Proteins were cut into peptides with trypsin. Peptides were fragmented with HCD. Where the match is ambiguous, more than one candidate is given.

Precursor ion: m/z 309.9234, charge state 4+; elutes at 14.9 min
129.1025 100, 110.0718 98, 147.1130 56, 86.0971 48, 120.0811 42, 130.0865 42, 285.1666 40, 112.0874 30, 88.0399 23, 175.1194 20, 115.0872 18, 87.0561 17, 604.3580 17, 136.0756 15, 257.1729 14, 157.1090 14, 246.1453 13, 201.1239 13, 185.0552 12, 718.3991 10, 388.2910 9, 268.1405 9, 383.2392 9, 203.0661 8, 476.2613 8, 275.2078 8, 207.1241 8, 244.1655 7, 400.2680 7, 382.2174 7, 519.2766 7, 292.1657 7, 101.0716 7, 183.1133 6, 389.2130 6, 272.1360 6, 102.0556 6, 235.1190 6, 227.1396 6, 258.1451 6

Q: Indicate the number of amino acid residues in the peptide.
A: It contains 10 residues.

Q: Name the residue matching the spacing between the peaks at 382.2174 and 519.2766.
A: The spacing of 137.0592 matches histidine (H), whose residue mass is 137.0589.

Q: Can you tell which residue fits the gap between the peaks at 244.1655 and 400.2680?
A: Taking the difference yields 156.1025, in agreement with arginine (R), residue mass 156.1011.

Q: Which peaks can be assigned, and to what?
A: 87.0561 immonium N, 101.0716 immonium Q, 110.0718 immonium H, 112.0874 immonium R-NH3, 120.0811 immonium F, 129.1025 y1-H2O, 130.0865 y1-NH3, 147.1130 y1, 183.1133 y4+++, 207.1241 int(PH-CO), 227.1396 y2-NH3, 235.1190 int(PH), 244.1655 y2, 257.1729 a2, 268.1405 b2-NH3, 285.1666 b2, 382.2174 b3, 383.2392 y3-NH3, 400.2680 y3, 519.2766 b4, 604.3580 y5, 718.3991 y6

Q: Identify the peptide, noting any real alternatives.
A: RQPHNGFRPK [near certain, 99%]

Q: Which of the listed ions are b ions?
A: b2, b3 and b4.